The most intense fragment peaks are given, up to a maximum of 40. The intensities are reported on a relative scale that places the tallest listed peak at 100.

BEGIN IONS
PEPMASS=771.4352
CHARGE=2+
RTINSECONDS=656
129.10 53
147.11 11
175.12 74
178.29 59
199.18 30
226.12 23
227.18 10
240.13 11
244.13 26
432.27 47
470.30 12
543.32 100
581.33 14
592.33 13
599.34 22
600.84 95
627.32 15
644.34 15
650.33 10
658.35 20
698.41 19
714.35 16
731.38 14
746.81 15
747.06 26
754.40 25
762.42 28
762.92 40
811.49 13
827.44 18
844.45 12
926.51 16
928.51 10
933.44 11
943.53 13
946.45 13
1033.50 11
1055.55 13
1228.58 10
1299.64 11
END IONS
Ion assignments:
ion	m/z
y1 +R	175.12
y3 +TR	432.27
y5 +PD	644.34
y6 +S	731.38
y7 +I	844.45
y8 +V	943.53
y10++ +KE	600.84
y11++ +D	658.35
b2 +LI	227.18
b4 +DK	470.30
b5 +E	599.34
b6 +V	698.41
b7 +I	811.49
y5-NH3	627.32
y6-NH3	714.35
y7-NH3	827.44
y8-NH3	926.51
y9-NH3	1055.55
y10-NH3++	592.33
b5-H2O	581.33
a2	199.18
prec-NH3++	762.92
int. DK	244.13
Possible identities:
#1 LIDKEVISPDTRR (0.99)
Molecular formula: C66H116N20O22; Calculated mass: 1540.8573 Da; Cleavages seen: 9 of 12; Protein match: NADH-cytochrome b5 reductase 3 (Cyb5r3, Q9DCN2); Position in protein: 47-59; Species: Mus musculus; Observed mass: 1540.856 Da; Stretches of unproven order: P9-D10, T11-R12

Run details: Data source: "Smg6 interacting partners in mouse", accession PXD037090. Species of origin: Mus musculus. Experimental condition: material: chromatoid body from testis; genotype: Smg6 germ-cell conditional knockout (Ngn3-Cre); extract: DDX4 immunoprecipitation (chromatoid body isolation). Digestion was done with trypsin. Spectra were acquired by HCD fragmentation; the instrument was LTQ Orbitrap Elite.